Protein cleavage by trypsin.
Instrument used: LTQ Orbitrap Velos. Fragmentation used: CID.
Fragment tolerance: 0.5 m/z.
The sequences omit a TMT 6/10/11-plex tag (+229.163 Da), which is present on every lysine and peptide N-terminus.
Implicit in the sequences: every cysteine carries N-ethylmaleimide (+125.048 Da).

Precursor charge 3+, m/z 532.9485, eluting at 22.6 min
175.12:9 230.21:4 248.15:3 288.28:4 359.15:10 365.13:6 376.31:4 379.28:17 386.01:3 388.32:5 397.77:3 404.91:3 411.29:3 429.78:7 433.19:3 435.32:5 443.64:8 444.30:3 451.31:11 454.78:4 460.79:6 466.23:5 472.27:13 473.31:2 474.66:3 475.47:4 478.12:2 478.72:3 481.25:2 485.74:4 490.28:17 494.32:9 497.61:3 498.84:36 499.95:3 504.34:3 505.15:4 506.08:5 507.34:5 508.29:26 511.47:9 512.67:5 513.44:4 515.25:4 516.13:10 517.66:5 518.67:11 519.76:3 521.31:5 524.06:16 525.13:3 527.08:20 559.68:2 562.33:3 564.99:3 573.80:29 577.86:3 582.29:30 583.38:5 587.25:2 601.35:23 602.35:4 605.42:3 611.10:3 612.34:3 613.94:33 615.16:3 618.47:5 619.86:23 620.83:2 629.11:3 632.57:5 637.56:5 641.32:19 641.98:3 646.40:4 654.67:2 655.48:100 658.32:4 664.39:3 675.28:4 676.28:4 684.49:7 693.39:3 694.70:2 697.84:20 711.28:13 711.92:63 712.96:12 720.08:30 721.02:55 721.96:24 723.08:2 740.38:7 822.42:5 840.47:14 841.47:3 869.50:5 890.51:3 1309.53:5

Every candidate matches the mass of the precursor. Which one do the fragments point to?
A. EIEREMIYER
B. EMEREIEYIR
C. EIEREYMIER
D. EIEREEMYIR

Answer: D
Counting the matched b and y ions gives 11 for A, 14 for B, 12 for C and 18 for D.

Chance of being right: 0.99
Peaks accounted for: y1+ +R 175.12, y2+ +I 288.28, y3+ +Y 451.31, y4+ +M 582.29, y5+ +E 711.28, y6+ +E 840.47, y7++ +R 498.84, y9++ +IE 619.86, b1+ +E 359.15, b2+ +I 472.27, b3+ +E 601.35, b4++ +R 379.28, b6++ +EE 508.29, b7++ +M 573.80, b8++ +Y 655.48, b9++ +I 711.92, b4-NH3+ 740.38, precursor-H2O+++ 527.08, b2+ isotope 473.31, b3+ isotope 602.35, y6+ isotope 841.47